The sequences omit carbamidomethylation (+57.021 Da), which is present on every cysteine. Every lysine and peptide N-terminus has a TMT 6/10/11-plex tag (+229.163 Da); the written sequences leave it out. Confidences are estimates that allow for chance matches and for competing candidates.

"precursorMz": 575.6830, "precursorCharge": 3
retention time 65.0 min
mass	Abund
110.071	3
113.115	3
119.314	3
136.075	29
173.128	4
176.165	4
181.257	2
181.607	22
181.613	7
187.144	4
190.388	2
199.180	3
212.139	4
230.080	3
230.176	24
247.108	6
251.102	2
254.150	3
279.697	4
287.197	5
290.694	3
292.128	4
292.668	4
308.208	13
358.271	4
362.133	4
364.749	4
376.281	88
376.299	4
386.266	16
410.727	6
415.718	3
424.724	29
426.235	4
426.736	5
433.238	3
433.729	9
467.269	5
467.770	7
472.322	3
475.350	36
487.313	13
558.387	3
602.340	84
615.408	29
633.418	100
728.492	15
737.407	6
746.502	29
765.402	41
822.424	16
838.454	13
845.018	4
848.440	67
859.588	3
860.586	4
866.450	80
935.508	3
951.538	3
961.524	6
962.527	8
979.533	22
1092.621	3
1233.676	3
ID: GVTDYTILGTVK
How sure: 0.99
PTMs: only the fixed ones
Molecular formula: C73[13C]8H135N15[15N]2O23
Error: +8.4 ppm
Bonds covered: 10 of 11
Peptide ends: one end was not made by the enzyme
Residues the ladder does not order: G9-T10
Marked peaks: imm(Y) = 136.075, y3-H2O²⁺ = 279.697, b1 = 287.197, y4-H2O²⁺ = 308.208, a2 = 358.271, y5-H2O²⁺ = 364.749, y1 = 376.281, b2 = 386.266, y2 = 475.350, b3 = 487.313, y3-H2O = 558.387, b4 = 602.340, y4-H2O = 615.408, y4 = 633.418, y5-H2O = 728.492, a5 = 737.407, y5 = 746.502, b5 = 765.402, a6 = 838.454, b6-H2O = 848.440, y6 = 859.588, b6 = 866.450, a7 = 951.538, b7-H2O = 961.524, b7 = 979.533, b8 = 1092.621

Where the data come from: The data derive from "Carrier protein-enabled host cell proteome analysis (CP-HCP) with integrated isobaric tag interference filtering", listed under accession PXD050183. Taxon: Escherichia coli. Sample conditions: strain: DH5-alpha; material: cell lysate digest; medium: LB broth. Proteolysis was carried out with trypsin. How were the spectra acquired? On Orbitrap Fusion, using HCD.